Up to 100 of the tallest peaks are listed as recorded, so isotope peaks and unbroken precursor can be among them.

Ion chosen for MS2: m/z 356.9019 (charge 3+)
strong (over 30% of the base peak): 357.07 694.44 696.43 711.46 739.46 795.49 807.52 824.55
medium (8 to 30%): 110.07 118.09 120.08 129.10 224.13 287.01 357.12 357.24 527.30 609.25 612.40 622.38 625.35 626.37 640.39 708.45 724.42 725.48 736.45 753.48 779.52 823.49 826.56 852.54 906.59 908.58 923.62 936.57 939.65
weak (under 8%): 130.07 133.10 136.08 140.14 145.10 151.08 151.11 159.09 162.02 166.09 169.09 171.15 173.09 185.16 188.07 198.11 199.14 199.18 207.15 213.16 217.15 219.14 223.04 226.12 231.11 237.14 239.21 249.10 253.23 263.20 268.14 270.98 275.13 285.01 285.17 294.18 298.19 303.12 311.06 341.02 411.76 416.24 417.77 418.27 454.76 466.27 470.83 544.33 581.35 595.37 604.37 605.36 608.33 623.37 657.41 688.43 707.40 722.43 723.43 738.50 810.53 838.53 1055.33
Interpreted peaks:
ion	m/z
y1 +V	118.09
y2 +V	217.15
y8²⁺	470.83
b2 +QR	285.17
b4 +NK	527.30
b5 +L	640.39
b6 +I	753.48
b7 +V	852.54
y2-H2O	199.14
y8-NH3	923.62
b2-NH3	268.14
b5-H2O	622.38
b5-NH3	623.37
b6-NH3	736.45
b7-H2O²⁺	417.77
b7-NH3²⁺	418.27
a5	612.40
a6	725.48
a7	824.55
Call: QRNKLIVVV
Posterior probability: 99%
Also possible: none found
Chemical formula: C48H89N15O12 | Theoretical neutral mass: 1067.6815 Da | Matched intensity: 30% | Bond coverage: 7 of 8 | Neutral mass: 1067.684 Da | Stretches of unproven order: N3-K4

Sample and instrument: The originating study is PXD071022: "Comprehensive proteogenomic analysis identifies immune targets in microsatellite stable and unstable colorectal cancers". The sample material stems from Homo sapiens. Conditions of this sample: material: primary tumor tissue (colon); clinical group: colorectal adenocarcinoma; extract: HLA class I peptides (W6/32 immunoprecipitation). The peptides went into the measurement without being digested by a protease. For these measurements the instrument was Orbitrap Ascend.